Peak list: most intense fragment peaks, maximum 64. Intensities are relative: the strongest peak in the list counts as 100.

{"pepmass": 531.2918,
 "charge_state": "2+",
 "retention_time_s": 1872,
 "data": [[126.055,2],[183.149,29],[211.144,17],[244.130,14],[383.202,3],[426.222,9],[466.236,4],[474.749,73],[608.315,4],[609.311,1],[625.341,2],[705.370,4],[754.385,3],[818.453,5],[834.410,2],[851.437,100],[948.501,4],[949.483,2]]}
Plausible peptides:
- LPPERPQPQ: 99%
Modifications: none; Molecular formula: C47H76N14O14; Theoretical neutral mass: 1060.5665 Da; Error: +2.4 ppm; Backbone bonds with an ion: 5 of 8; Protein's organism: Homo sapiens; Order taken from the database: R5-Q7, P8-Q9
Fragment assignments:
y7	851.437
y8 2+	474.749
a2	183.149
b2	211.144
y2	244.130
y7 2+	426.222
b7	818.453
y8-NH3 2+	466.236
y5-NH3	608.315
internal-PPERPQ	705.370
y6	754.385
internal-PER	383.202
y7-NH3	834.410
y5	625.341

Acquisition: Sample from Homo sapiens. Fragment ions were generated by HCD.